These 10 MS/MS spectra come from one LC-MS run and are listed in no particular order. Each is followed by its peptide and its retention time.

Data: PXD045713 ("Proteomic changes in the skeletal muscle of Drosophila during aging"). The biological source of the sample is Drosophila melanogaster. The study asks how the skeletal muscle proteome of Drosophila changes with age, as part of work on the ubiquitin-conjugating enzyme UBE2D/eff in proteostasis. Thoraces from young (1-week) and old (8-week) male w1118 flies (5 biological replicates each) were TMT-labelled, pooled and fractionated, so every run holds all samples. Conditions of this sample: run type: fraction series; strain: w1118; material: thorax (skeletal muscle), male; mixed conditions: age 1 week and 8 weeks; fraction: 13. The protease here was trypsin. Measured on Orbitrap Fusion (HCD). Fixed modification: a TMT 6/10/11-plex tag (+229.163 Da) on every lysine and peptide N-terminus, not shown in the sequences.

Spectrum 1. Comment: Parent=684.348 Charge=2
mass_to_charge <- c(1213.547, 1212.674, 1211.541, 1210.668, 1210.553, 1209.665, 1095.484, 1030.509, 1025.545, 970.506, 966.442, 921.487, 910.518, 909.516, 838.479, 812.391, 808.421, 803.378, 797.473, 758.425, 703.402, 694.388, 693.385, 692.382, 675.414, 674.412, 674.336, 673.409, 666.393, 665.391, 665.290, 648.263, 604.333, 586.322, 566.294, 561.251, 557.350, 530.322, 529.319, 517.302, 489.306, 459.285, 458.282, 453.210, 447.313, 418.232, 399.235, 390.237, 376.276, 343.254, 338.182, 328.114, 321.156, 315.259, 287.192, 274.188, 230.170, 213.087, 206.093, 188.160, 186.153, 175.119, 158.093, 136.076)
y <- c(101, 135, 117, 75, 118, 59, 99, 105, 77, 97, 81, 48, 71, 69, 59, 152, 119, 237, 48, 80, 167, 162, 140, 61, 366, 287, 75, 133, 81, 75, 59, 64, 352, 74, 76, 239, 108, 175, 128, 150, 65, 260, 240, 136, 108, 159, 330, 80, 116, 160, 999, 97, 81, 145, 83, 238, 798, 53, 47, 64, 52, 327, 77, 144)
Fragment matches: 136.076 Imm-Y; 158.093 y1-NH3; 175.119 y1; 230.170 intact tag; 287.192 b1; 321.156 y2-NH3; 328.114 int PDD; 338.182 y2; 390.237 a2; 418.232 b2; 453.210 y3; 489.306 a3; 517.302 b3; 586.322 b4-H2O; 604.333 b4; 648.263 y5-NH3; 665.290 y5; 703.402 b5; 1030.509 b8
Peptide candidates:
#1 GMVSVPDDYR, probability 0.99
RT (min): 46.5

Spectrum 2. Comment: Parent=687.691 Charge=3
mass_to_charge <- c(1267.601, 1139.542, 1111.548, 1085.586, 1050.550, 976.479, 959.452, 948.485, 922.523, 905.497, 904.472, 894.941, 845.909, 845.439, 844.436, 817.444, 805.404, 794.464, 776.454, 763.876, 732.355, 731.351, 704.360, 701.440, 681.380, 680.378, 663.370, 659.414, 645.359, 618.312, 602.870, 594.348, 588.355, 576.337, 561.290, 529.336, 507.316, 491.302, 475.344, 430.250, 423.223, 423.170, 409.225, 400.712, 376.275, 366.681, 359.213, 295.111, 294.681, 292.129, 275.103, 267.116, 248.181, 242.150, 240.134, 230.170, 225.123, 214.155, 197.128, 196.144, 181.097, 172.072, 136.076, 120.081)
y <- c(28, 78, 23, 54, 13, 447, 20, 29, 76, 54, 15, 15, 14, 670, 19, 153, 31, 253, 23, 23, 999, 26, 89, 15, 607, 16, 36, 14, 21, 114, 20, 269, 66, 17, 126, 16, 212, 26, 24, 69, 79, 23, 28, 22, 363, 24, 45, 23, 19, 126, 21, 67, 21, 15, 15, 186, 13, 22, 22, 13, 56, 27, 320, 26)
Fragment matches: 136.076 Imm-Y; 172.072 int GN; 214.155 int QL-CO; 230.170 intact tag; 242.150 int QL; 267.116 int MY-CO; 292.129 int YQ; 295.111 int MY; 359.213 b1; 376.275 y1; 423.170 int MYQ; 430.250 b2; 507.316 y2; 561.290 b3; 576.337 y3-H2O; 594.348 y3; 618.312 b4; 663.370 y4-H2O; 681.380 y4; 704.360 a5; 732.355 b5; 776.454 y5-H2O; 794.464 y5; 817.444 a6; 845.439 b6; 905.497 y6-NH3; 922.523 y6; 948.485 a7; 959.452 b7-NH3; 976.479 b7; 1085.586 y7; 1111.548 a8; 1139.542 b8; 1267.601 b9
Peptide candidates:
#1 EAMGNIMYQLSSMK, probability 0.99
RT (min): 111.7

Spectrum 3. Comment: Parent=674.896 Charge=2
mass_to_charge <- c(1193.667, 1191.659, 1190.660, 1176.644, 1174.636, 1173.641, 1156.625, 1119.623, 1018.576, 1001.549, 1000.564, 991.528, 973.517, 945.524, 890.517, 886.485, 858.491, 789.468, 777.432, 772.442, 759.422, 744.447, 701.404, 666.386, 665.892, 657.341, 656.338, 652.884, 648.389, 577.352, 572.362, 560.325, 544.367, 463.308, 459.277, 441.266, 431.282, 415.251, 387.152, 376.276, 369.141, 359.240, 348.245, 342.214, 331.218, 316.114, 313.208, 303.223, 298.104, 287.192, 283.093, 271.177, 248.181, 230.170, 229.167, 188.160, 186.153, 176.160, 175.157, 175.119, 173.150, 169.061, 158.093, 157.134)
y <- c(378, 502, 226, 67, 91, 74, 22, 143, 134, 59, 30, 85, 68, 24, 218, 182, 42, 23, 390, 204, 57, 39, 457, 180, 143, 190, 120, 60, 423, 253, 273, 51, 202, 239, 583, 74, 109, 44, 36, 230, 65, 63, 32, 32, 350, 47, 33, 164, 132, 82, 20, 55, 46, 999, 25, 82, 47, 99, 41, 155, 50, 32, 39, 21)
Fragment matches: 230.170 intact tag; 303.223 a1; 331.218 b1; 376.276 y1; 431.282 a2; 441.266 b2-H2O; 459.277 b2; 463.308 y2; 544.367 a3; 560.325 y3-NH3; 572.362 b3; 577.352 y3; 648.389 y4; 665.892 parent-H2O(2+); 666.386 parent-NH3(2+); 701.404 b4; 744.447 a5; 759.422 y5-H2O; 772.442 b5; 777.432 y5; 858.491 a6; 886.485 b6; 890.517 y6; 945.524 a7; 973.517 b7; 1000.564 y7-H2O; 1001.549 y7-NH3; 1018.576 y7
Peptide candidates:
#1 TQIEANSK, probability 0.99
RT (min): 31.0

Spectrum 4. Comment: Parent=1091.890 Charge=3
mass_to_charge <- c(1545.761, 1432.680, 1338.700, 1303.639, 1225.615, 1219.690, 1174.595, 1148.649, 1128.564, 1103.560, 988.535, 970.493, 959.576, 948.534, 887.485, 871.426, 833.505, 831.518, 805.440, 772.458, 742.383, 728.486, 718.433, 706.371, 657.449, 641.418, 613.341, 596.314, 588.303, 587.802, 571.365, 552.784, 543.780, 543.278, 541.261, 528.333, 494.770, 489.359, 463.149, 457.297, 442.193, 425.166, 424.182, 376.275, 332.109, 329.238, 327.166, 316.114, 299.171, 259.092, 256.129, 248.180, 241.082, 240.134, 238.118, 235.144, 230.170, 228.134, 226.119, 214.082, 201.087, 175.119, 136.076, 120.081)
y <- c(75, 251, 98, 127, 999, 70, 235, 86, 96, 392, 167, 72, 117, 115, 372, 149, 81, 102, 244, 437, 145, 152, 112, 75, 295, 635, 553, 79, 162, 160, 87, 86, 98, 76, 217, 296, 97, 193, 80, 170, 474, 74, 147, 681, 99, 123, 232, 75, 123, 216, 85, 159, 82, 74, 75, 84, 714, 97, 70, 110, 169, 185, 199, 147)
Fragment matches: 136.076 Imm-Y; 175.119 y1; 201.087 int AE; 228.134 int VQ; 230.170 intact tag; 238.118 int PGT-H2O; 240.134 int PAA; 241.082 int EE-H2O; 256.129 int PGT; 259.092 int EE; 316.114 int DAE; 329.238 b1; 332.109 int DTD; 457.297 b2; 463.149 int MDTD; 528.333 b3; 596.314 y6-NH3; 613.341 y6; 641.418 b4; 742.383 y7; 772.458 b5; 871.426 y8; 887.485 b6; 970.493 y9; 988.535 b7; 1103.560 b8; 1128.564 y11; 1174.595 b9; 1225.615 y12; 1303.639 b10; 1338.700 y13; 1432.680 b11; 1545.761 b12
Peptide candidates:
#1 VQALMDTDAEELYVQLPGTVEEPAAAQR, probability 0.99
RT (min): 119.8

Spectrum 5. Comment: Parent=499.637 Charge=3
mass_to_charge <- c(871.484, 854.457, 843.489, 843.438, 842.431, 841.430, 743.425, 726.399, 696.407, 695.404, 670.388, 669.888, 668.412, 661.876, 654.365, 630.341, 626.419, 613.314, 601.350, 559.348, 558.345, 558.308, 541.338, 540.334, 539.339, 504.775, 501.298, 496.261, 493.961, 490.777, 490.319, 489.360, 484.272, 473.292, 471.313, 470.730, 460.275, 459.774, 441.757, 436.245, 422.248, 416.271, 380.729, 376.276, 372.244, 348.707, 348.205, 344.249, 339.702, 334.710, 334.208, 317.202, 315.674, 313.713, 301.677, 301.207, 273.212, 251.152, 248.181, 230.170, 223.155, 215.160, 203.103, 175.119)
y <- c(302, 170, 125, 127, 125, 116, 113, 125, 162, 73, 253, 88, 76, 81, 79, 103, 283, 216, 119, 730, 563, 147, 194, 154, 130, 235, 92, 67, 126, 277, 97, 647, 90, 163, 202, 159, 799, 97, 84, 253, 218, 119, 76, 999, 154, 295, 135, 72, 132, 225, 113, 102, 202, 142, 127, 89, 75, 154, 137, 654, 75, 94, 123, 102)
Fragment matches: 230.170 intact tag; 251.152 b2(2+); 313.713 y3(2+); 315.674 b3(2+); 376.276 y1; 436.245 b5(2+); 484.272 b2-NH3; 489.360 y2; 493.961 parent-NH3(3+); 496.261 b6-NH3(2+); 501.298 b2; 504.775 b6(2+); 613.314 b3-NH3; 626.419 y3; 630.341 b3; 726.399 b4-NH3; 743.425 b4; 843.489 a5; 854.457 b5-NH3; 871.484 b5
Peptide candidates:
#1 RDELQHIK, probability 0.99
RT (min): 30.3

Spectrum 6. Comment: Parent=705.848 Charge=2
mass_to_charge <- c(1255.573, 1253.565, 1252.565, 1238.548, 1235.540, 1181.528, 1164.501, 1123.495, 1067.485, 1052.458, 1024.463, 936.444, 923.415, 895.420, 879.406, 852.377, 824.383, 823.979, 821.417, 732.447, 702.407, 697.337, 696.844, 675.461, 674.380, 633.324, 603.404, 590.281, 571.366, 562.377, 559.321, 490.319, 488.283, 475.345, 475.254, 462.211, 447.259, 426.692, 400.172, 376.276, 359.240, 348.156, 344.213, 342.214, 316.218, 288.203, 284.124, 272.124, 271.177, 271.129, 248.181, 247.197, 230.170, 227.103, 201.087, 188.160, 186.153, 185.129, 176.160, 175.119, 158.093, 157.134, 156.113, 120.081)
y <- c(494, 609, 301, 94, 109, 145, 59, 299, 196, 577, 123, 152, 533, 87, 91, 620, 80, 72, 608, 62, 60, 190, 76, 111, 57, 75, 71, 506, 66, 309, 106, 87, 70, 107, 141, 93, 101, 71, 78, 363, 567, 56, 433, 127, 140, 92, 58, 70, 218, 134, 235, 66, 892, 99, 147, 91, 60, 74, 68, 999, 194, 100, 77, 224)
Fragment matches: 120.081 Imm-F; 157.134 int AL-CO; 158.093 y1-NH3; 175.119 y1; 185.129 int AL; 201.087 int AE; 230.170 intact tag; 271.177 y2-NH3; 272.124 int AEA; 288.203 y2; 316.218 a1; 342.214 y3-NH3; 344.213 b1; 348.156 int FAE; 359.240 y3; 447.259 a2; 475.254 b2; 488.283 y4; 559.321 y5; 590.281 b3; 696.844 parent-H2O(2+); 697.337 parent-NH3(2+); 821.417 y7; 824.383 a5; 852.377 b5; 895.420 a6; 923.415 b6; 936.444 y8; 1024.463 a7; 1052.458 b7; 1067.485 y9; 1123.495 b8
Peptide candidates:
#1 NMDDFAEALR, probability 0.98
RT (min): 69.9

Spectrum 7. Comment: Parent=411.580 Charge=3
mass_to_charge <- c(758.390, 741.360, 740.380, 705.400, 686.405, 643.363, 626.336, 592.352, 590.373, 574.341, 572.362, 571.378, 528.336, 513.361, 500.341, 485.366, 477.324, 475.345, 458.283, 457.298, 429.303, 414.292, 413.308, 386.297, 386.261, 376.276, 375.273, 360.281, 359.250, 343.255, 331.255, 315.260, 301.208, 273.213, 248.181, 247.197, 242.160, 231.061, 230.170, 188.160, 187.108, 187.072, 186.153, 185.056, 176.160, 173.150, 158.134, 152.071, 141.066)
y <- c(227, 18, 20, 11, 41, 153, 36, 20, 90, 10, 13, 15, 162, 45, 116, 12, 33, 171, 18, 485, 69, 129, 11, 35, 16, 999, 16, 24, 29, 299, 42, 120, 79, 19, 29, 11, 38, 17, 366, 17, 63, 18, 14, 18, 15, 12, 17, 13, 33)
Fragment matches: 187.072 int AD; 230.170 intact tag; 231.061 int DD; 315.260 a1; 343.255 b1; 359.250 y1-NH3; 376.276 y1; 429.303 a2; 457.298 b2; 475.345 y2; 500.341 a3; 528.336 b3; 572.362 y3-H2O; 590.373 y3; 626.336 b4-NH3; 643.363 b4; 705.400 y4; 740.380 b5-H2O; 741.360 b5-NH3; 758.390 b5
Peptide candidates:
#1 LNADDVK, probability 0.99
RT (min): 40.9

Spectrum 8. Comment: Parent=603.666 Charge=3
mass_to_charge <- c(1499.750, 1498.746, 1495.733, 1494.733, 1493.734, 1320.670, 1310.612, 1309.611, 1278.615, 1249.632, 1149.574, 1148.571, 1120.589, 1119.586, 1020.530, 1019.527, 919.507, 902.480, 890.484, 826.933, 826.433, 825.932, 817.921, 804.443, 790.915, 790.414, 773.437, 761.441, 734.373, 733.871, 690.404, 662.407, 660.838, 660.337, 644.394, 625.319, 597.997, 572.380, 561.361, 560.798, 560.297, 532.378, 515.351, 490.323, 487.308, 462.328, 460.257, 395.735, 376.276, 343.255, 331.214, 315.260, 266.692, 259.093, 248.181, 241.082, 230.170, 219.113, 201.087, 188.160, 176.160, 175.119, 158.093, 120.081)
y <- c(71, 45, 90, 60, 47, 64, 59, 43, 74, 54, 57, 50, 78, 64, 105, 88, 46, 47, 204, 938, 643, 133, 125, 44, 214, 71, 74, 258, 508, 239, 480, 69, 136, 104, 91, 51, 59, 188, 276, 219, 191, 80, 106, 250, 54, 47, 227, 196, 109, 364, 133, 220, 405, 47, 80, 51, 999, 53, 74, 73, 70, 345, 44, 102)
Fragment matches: 120.081 Imm-F; 158.093 y1-NH3; 175.119 y1; 201.087 int AE; 219.113 int FA; 230.170 intact tag; 241.082 int EE-H2O; 259.093 int EE; 266.692 y2(2+); 315.260 a1; 331.214 y3(2+); 343.255 b1; 395.735 y4(2+); 460.257 y5(2+); 462.328 a2; 487.308 int EK; 490.323 b2; 515.351 y2-NH3; 532.378 y2; 560.297 y7(2+); 560.798 y7(2+) isotope; 561.361 b3; 644.394 y3-NH3; 660.337 y9(2+); 660.838 y9(2+) isotope; 662.407 a4; 690.404 b4; 733.871 y10(2+); 761.441 b5; 773.437 y4-NH3; 890.484 b6; 902.480 y5-NH3; 919.507 y5; 1019.527 b7; 1020.530 b7 isotope; 1119.586 y7; 1120.589 y7 isotope; 1148.571 b8; 1149.574 b8 isotope
Peptide candidates:
#1 LFAEAEEEEKR, probability 0.99
RT (min): 50.4

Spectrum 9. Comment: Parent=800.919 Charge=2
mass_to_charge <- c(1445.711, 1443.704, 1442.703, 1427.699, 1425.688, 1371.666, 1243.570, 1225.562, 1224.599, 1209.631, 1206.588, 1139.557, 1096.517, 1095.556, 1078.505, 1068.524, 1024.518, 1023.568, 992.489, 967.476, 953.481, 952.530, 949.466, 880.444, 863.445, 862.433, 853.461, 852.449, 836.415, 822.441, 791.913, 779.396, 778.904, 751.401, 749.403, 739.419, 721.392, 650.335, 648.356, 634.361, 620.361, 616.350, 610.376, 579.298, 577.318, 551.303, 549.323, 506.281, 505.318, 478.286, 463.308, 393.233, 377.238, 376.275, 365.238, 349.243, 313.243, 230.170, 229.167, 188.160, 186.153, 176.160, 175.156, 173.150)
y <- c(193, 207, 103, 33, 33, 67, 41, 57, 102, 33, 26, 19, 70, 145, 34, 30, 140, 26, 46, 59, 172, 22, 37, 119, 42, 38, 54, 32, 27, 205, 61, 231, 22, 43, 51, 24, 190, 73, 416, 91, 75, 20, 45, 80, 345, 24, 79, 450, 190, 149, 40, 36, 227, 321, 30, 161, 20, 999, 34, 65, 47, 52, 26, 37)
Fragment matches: 230.170 intact tag; 349.243 a1; 376.275 y1; 377.238 b1; 478.286 a2; 505.318 y2; 506.281 b2; 549.323 a3; 577.318 b3; 616.350 y3-H2O; 620.361 a4; 634.361 y3; 648.356 b4; 721.392 y4; 751.401 a5; 779.396 b5; 791.913 parent-H2O(2+); 822.441 y5; 852.449 a6; 862.433 b6-H2O; 880.444 b6; 949.466 b7-H2O; 953.481 y6; 967.476 b7; 1024.518 y7; 1068.524 a8; 1078.505 b8-H2O; 1095.556 y8; 1096.517 b8; 1206.588 y9-H2O; 1224.599 y9; 1225.562 b9
Peptide candidates:
#1 FEAAMTSEEK, probability 0.99
Likely interfering peptide: YGEAVNEFSK, 2+, precursor 801.43. Ions: 463.308 y2; 579.298 b3; 610.376 y3; 650.335 b4; 739.419 y4; 749.403 b5; 853.461 y5; 863.445 b6; 952.530 y6; 992.489 b7; 1023.568 y7; 1139.557 b8; 1209.631 y9
RT (min): 52.7

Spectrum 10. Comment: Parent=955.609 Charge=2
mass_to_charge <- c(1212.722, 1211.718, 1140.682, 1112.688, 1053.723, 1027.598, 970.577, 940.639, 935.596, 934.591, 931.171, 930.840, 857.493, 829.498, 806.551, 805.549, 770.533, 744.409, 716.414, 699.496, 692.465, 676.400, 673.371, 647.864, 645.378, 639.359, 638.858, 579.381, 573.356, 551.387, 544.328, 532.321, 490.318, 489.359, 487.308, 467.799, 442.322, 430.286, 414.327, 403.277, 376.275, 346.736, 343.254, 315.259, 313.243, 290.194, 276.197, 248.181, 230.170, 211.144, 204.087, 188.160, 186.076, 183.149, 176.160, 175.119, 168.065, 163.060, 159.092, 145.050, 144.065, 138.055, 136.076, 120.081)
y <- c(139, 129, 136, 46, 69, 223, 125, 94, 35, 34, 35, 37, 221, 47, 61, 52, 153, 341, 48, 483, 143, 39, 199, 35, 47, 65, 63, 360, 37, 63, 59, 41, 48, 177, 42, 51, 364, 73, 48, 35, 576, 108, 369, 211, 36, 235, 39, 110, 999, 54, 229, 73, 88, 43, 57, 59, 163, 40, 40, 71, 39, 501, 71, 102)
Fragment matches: 183.149 int PL-CO; 211.144 int PL; 230.170 intact tag; 315.259 a1; 343.254 b1; 376.275 y1; 430.286 b2; 487.308 b3; 489.359 y2; 544.328 b4; 645.378 a5; 673.371 b5; 699.496 y4; 716.414 a6; 744.409 b6; 770.533 y5; 829.498 a7; 857.493 b7; 940.639 y7; 970.577 b8; 1027.598 b9; 1053.723 y8; 1112.688 a10; 1140.682 b10; 1211.718 b11; 1212.722 b11 isotope
Peptide candidates:
#1 LSGGEAILGLAPLIK, probability 0.99
RT (min): 137.8